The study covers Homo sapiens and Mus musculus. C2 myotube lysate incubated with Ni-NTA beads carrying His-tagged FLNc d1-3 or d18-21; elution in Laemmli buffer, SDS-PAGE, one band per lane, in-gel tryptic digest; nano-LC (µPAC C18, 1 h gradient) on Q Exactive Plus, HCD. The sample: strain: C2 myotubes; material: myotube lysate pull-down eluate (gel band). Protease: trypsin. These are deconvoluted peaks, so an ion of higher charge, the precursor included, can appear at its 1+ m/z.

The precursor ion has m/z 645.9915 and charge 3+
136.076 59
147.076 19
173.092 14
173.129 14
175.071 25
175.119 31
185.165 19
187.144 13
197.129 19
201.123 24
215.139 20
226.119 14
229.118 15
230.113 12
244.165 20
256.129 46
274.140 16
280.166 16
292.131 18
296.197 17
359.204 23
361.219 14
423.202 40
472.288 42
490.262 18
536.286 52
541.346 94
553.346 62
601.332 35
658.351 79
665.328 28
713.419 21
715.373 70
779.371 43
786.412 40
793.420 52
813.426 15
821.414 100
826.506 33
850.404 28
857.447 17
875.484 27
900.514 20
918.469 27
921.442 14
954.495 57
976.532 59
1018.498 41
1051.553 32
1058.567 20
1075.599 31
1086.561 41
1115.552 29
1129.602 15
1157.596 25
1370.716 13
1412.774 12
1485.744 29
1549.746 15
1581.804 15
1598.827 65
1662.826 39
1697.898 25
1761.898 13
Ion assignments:
y1 +R	175.119
y3 +TM(+15.99)	423.202
y4 +L	536.286
y5 +E	665.328
y6 +N	779.371
y7 +A	850.404
y8 +A	921.442
y9 +P	1018.498
y10 +P	1115.552
y13 +DRY	1549.746
y14 +L	1662.826
y15 +V	1761.898
b2 +SS	175.071
b3 +V	274.140
b6 +LDR	658.351
b7 +Y	821.414
b8 +P	918.469
b10 +PA	1086.561
b11 +A	1157.596
y3-CH4SO	359.204
y4-CH4SO	472.288
y5-CH4SO	601.332
y6-CH4SO	715.373
y7-CH4SO	786.412
y8-CH4SO	857.447
y9-CH4SO	954.495
y10-CH4SO	1051.553
y12-CH4SO	1370.716
y13-CH4SO	1485.744
y14-CH4SO	1598.827
y15-CH4SO	1697.898
b3-H2O	256.129
a2	147.076
a7	793.420
a10	1058.567
a11	1129.602
LT-CO internal	187.144
LT-H2O internal	197.129
LD-CO internal	201.123
LT internal	215.139
LD internal	229.118
imm Y	136.076
ID: SSVLDRYPPAANELTM(+15.99)R (99%)
Modified residues: oxidation on M16
Precursor error: +0.3 ppm
Bond coverage: 13 of 16
Observed mass: 1934.953 Da